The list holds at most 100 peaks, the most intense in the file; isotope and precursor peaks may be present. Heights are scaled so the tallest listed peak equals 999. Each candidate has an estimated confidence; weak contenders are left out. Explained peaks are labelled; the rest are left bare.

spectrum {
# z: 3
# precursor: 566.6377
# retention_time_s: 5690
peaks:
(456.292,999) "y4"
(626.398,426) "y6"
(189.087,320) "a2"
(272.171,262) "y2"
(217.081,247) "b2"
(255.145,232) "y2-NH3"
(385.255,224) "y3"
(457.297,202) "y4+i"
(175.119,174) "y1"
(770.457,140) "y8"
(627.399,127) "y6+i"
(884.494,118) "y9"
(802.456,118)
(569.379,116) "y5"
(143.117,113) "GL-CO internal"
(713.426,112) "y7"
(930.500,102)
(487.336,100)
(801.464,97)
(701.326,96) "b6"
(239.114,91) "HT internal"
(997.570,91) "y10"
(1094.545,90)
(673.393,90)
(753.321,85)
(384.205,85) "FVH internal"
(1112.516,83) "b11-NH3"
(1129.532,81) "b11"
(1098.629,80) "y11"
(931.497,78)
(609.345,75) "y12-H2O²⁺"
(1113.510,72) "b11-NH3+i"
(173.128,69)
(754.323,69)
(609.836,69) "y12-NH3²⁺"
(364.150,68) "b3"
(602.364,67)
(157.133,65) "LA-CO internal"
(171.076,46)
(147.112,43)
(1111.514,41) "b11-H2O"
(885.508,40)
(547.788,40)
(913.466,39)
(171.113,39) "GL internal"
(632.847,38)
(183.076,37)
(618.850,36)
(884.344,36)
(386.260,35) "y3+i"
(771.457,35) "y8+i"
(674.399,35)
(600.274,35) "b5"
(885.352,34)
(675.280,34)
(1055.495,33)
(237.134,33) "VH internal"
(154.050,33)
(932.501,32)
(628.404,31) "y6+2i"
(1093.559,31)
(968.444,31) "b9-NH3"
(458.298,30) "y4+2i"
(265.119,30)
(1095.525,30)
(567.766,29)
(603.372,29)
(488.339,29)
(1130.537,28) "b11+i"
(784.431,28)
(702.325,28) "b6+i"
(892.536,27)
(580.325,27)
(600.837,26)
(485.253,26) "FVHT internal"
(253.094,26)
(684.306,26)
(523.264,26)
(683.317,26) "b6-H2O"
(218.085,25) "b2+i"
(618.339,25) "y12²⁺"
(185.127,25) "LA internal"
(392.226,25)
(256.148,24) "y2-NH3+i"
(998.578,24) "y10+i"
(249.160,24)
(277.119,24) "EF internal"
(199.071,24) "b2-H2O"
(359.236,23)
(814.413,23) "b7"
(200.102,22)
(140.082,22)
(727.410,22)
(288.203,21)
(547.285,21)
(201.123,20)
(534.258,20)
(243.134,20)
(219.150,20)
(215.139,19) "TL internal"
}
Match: SEFVHTLNGSGLALPR, almost certain
PTMs: none; Calculated mass: 1696.8897 Da; Precursor error: +0.9 ppm; Intensity explained: 72%; Bonds covered: 14 of 15; Source protein: Serine--tRNA ligase (serS, M9SHN7); Protein positions: 373-388; Order not fixed by the main ion series: S1-E2

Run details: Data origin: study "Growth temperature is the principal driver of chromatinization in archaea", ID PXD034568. The enzyme used for digestion was trypsin. Fragment spectra were generated by HCD and measured on Q Exactive.